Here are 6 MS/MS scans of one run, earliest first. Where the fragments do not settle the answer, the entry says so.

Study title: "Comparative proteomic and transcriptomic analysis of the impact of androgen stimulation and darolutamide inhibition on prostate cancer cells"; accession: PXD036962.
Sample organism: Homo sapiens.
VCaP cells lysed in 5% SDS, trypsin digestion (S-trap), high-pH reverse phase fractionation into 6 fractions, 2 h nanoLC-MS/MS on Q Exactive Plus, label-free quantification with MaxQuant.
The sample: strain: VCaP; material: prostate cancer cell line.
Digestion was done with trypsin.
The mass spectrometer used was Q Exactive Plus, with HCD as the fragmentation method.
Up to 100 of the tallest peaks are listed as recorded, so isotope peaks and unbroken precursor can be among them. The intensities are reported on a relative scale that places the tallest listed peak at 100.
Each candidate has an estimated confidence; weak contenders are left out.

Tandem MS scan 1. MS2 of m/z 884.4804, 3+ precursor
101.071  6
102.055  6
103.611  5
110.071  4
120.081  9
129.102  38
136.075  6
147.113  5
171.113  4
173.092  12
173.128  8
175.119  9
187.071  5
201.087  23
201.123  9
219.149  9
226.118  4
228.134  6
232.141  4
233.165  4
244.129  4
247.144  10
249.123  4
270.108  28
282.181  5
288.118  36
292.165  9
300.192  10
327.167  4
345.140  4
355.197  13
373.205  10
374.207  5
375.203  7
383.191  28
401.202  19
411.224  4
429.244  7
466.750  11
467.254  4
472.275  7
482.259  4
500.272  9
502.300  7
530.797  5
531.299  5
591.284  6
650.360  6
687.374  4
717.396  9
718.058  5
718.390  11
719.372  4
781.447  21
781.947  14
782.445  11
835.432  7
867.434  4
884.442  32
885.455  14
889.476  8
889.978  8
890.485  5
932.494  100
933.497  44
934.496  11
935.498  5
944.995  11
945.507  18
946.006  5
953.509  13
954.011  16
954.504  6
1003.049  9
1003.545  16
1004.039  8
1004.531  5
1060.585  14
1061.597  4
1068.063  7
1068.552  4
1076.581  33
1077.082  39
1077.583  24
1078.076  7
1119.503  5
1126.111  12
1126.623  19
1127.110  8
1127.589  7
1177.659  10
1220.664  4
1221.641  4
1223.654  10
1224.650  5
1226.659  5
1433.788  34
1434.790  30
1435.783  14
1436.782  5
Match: IAPAEAPDAKVRMVIITGPPEAQFK with an M+2 precursor
Reliability: 0.30
Close rivals: NLAESSGVGRVGAGSRPKPEAPMAKGK (prob. 0.20)
The fragments do not clearly separate these candidates.
Peak annotations under the best match: y(1) at 147.113 | y(4)^2 at 247.144 | y(6) at 719.372 | b(3) at 282.181 | b(5) at 482.259 | b(7) at 650.360 | y(1)-H2O at 129.102 | imm Q at 101.071 | imm E at 102.055 | imm F at 120.081

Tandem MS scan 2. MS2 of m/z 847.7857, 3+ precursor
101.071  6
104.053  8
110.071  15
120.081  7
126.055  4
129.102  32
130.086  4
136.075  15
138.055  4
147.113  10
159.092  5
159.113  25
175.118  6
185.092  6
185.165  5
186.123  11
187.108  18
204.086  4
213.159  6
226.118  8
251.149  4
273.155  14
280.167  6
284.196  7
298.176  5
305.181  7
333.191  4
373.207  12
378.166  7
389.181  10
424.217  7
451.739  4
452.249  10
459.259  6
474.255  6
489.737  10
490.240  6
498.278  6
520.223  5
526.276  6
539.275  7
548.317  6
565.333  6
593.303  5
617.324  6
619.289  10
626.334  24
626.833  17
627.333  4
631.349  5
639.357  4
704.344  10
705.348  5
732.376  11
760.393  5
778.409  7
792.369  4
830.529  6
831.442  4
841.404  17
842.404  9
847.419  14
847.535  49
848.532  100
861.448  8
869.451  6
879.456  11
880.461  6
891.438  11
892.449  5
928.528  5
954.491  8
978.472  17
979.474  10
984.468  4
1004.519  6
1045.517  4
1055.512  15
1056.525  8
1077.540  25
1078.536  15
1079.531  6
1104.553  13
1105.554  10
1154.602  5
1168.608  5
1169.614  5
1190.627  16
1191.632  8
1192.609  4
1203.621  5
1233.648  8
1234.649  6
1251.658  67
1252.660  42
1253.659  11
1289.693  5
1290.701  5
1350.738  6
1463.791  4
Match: GILERLNAGEIVIGDGGFVFALEK plus an aluminium ion in place of three protons (+23.958 Da), site not determined
Reliability: 0.35
Peak annotations: y(1) at 147.113 | y(17)^2 at 861.448 | b(3) at 284.196 | b(5) at 593.303 | b(10) at 1077.540 | b(10)^2 at 539.275 | b(11) at 1190.627 | b(12) at 1289.693 | y(1)-H2O at 129.102 | y(1)-NH3 at 130.086 | y(3)-H2O^2 at 186.123 | y(23)-H2O^2 at 1233.648 | imm F at 120.081 | b(10) isotope at 1078.536 | b(10) 2nd isotope at 1079.531 | b(11) isotope at 1191.632 | b(12) isotope at 1290.701

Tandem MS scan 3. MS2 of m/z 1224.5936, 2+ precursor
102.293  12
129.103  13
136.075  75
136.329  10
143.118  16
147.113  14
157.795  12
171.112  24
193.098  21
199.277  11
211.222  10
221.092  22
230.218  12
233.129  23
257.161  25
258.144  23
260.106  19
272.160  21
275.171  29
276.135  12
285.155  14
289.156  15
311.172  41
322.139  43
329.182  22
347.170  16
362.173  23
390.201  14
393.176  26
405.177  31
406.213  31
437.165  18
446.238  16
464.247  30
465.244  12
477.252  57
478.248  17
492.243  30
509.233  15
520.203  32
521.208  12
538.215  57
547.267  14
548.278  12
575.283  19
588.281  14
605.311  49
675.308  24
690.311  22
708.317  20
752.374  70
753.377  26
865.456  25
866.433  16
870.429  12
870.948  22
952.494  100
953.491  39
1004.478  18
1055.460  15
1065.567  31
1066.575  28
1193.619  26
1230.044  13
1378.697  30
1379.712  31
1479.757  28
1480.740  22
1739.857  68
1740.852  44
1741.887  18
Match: AVTGYTDPYTGQQISLFQAMQK with an M+1 precursor
Reliability: 0.90
Peak annotations: y(1) at 147.113 | y(2) at 275.171 | y(3) at 406.213 | y(4) at 477.252 | y(5) at 605.311 | y(6) at 752.374 | y(7) at 865.456 | y(8) at 952.494 | y(9) at 1065.567 | y(10) at 1193.619 | y(12) at 1378.697 | y(13) at 1479.757 | y(15) at 1739.857 | y(15)^2 at 870.429 | b(2) at 171.112 | b(3) at 272.160 | b(4) at 329.182 | b(5) at 492.243 | b(7) at 708.317 | y(1)-H2O at 129.103 | y(2)-H2O at 257.161 | y(2)-NH3 at 258.144 | y(5)-NH3 at 588.281 | b(4)-H2O at 311.172 | b(6)-H2O at 575.283 | b(7)-H2O at 690.311 | a(2) at 143.118 | a(5) at 464.247 | int. GY-CO at 193.098 | int. GY at 221.092 | int. MQ at 260.106 | int. FQ at 276.135 | int. TGY at 322.139 | int. FQA at 347.170 | int. PYT at 362.173 | int. GYTD at 437.165 | int. PYTGQQ at 675.308 | imm Y at 136.075 | y(6) isotope at 753.377 | y(8) isotope at 953.491 | y(9) isotope at 1066.575 | y(12) isotope at 1379.712 | y(15) isotope at 1740.852

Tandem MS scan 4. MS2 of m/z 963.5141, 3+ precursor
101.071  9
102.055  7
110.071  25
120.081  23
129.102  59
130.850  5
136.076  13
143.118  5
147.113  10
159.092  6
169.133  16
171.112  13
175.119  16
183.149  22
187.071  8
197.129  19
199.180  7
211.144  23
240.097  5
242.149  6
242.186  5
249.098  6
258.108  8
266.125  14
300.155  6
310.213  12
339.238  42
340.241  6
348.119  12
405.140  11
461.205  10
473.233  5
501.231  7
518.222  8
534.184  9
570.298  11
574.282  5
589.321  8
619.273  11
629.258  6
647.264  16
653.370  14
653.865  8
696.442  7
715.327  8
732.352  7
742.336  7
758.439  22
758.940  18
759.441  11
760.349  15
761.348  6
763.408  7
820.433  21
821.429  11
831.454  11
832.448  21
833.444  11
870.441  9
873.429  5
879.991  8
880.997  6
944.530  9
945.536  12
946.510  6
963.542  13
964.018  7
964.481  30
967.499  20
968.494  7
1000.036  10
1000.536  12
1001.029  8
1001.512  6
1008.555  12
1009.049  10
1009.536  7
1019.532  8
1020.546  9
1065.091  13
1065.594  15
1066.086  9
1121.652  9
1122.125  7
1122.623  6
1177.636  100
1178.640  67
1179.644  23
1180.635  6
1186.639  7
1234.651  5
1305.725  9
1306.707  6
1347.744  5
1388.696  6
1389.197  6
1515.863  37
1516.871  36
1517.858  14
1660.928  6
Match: IGEW[+31.9898]ELIQESGVPLKPLFGPGYTGIR
Reliability: 0.90
Peak annotations: y(1) at 175.119 | y(7) at 763.408 | y(8) at 820.433 | y(9) at 967.499 | y(11) at 1177.636 | y(11)^2 at 589.321 | y(12) at 1305.725 | y(12)^2 at 653.370 | y(14) at 1515.863 | y(14)^2 at 758.439 | y(17)^2 at 879.991 | y(18)^2 at 944.530 | y(19)^2 at 1008.555 | y(20)^2 at 1065.091 | y(21)^2 at 1121.652 | b(2) at 171.112 | b(3) at 300.155 | b(4) at 518.222 | b(5) at 647.264 | b(6) at 760.349 | b(7) at 873.429 | y(19)-NH3^2 at 1000.036 | b(5)-H2O at 629.258 | b(6)-H2O at 742.336 | a(2) at 143.118 | a(5) at 619.273 | a(6) at 732.352 | int. VP-CO at 169.133 | int. PL-CO at 183.149 | int. GE at 187.071 | int. VP at 197.129 | int. PL at 211.144 | int. QE-H2O at 240.097 | int. IQ at 242.149 | int. LK at 242.186 | int. QE at 258.108 | int. VPL at 310.213 | int. PLK at 339.238 | int. EW[+31.9898] at 348.119 | int. GEW[+31.9898] at 405.140 | int. W[+31.9898]EL at 461.205 | int. GEW[+31.9898]E at 534.184 | int. W[+31.9898]ELI at 574.282 | int. PLKPLF at 696.442 | imm Q at 101.071 | imm E at 102.055 | imm F at 120.081 | imm Y at 136.076 | imm W at 159.092 | int. PLK isotope at 340.241 | y(14)^2 isotope at 758.940 | y(14)^2 2nd isotope at 759.441 | b(6) isotope at 761.348 | y(9) isotope at 968.494 | y(19)-NH3^2 isotope at 1000.536 | y(19)-NH3^2 2nd isotope at 1001.029 | y(19)^2 isotope at 1009.049 | y(20)^2 isotope at 1065.594 | y(20)^2 2nd isotope at 1066.086 | y(11) isotope at 1178.640 | y(11) 2nd isotope at 1179.644 | y(14) isotope at 1516.871

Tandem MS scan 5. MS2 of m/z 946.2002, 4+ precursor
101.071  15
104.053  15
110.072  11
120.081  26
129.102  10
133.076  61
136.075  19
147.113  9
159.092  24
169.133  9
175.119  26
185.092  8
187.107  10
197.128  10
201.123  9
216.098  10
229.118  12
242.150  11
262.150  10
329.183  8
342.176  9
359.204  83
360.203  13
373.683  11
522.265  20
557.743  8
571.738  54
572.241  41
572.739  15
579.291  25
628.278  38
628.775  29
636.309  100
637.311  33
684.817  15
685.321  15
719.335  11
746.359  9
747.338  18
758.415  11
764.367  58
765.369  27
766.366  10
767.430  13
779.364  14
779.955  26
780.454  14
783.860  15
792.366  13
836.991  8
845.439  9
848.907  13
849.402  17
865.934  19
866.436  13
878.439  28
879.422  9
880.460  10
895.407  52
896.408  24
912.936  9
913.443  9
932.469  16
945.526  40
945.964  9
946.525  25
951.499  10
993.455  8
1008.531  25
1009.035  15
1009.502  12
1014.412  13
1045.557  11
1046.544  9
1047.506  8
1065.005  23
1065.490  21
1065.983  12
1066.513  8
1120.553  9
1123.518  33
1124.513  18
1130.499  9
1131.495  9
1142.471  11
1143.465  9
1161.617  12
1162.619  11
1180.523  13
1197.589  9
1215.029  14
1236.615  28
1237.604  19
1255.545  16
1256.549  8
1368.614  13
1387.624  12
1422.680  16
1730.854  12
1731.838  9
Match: M[+15.9949]TSHHFEGAQILSQLQC[+57.0215]SGMVSVLDLMQGGYPSR with an M+1 precursor
Reliability: 0.85
Peak annotations: y(1) at 175.119 | y(2) at 262.150 | y(3) at 359.204 | y(4) at 522.265 | y(5) at 579.291 | y(6) at 636.309 | y(7) at 764.367 | y(8) at 895.407 | y(10) at 1123.518 | y(11) at 1236.615 | b(9) at 1014.412 | b(10) at 1142.471 | b(10)^2 at 571.738 | b(11) at 1255.545 | b(11)^2 at 628.278 | b(12) at 1368.614 | b(12)^2 at 684.817 | b(14)^2 at 792.366 | b(15)^2 at 848.907 | b(16)^2 at 912.936 | b(20)^2 at 1130.499 | y(3)-NH3 at 342.176 | y(7)-H2O at 746.359 | y(7)-NH3 at 747.338 | y(7)-H2O^2 at 373.683 | b(2)-CH4SO at 185.092 | b(13)-H2O^2 at 719.335 | b(14)-NH3^2 at 783.860 | b(22)-NH3^2 at 1215.029 | int. VS at 187.107 | int. LS at 201.123 | int. SQ at 216.098 | int. LD at 229.118 | int. QI at 242.150 | int. LSQ at 329.183 | imm Q at 101.071 | imm M at 104.053 | imm H at 110.072 | imm F at 120.081 | imm Y at 136.075 | y(3) isotope at 360.203 | b(10)^2 isotope at 572.241 | b(10)^2 2nd isotope at 572.739 | b(11)^2 isotope at 628.775 | y(6) isotope at 637.311 | b(12)^2 isotope at 685.321 | y(7) isotope at 765.369 | y(7) 2nd isotope at 766.366 | b(15)^2 isotope at 849.402 | y(8) isotope at 896.408 | b(16)^2 isotope at 913.443 | y(10) isotope at 1124.513 | b(10) isotope at 1143.465 | b(11) isotope at 1256.549

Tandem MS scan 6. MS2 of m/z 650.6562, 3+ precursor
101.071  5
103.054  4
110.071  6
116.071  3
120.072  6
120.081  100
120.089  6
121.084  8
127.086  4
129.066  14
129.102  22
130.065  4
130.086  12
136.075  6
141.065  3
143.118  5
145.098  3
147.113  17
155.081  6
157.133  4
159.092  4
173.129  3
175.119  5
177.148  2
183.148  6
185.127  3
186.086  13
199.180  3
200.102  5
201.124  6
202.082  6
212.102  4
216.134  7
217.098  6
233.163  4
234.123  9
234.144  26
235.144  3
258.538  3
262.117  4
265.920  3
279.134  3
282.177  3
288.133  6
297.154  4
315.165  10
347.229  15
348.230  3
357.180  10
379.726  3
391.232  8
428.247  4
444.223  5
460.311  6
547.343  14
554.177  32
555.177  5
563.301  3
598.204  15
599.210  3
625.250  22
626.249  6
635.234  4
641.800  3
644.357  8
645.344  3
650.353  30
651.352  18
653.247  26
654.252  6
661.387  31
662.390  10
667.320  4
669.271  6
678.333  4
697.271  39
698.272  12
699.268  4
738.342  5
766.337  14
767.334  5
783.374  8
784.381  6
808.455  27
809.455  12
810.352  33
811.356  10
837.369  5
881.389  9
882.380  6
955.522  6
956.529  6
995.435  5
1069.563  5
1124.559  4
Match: AGATSEGVLANFFNSLLSK + an aluminium ion in place of three protons (+23.958 Da) (site open)
Reliability: 0.90
Peak annotations: y(1) at 147.113 | y(2) at 234.144 | y(3) at 347.229 | y(4) at 460.311 | y(5) at 547.343 | y(6) at 661.387 | y(7) at 808.455 | y(8) at 955.522 | y(9) at 1069.563 | b(2) at 129.066 | b(3) at 200.102 | b(7) at 598.204 | b(8) at 697.271 | b(9) at 810.352 | b(10) at 881.389 | b(11) at 995.435 | y(1)-H2O at 129.102 | y(1)-NH3 at 130.086 | y(2)-H2O at 216.134 | y(6)-NH3 at 644.357 | a(2) at 101.071 | int. LA-CO at 157.133 | int. SL-CO at 173.129 | int. LA at 185.127 | int. AN at 186.086 | int. SL at 201.124 | int. NS at 202.082 | int. NF-CO at 234.123 | int. NF at 262.117 | int. NSL-H2O at 297.154 | int. NSL at 315.165 | int. NSLL at 428.247 | imm F at 120.081 | imm F isotope at 121.084 | y(3) isotope at 348.230 | b(7) isotope at 599.210 | y(6) isotope at 662.390 | b(8) isotope at 698.272 | y(7) isotope at 809.455 | b(9) isotope at 811.356 | y(8) isotope at 956.529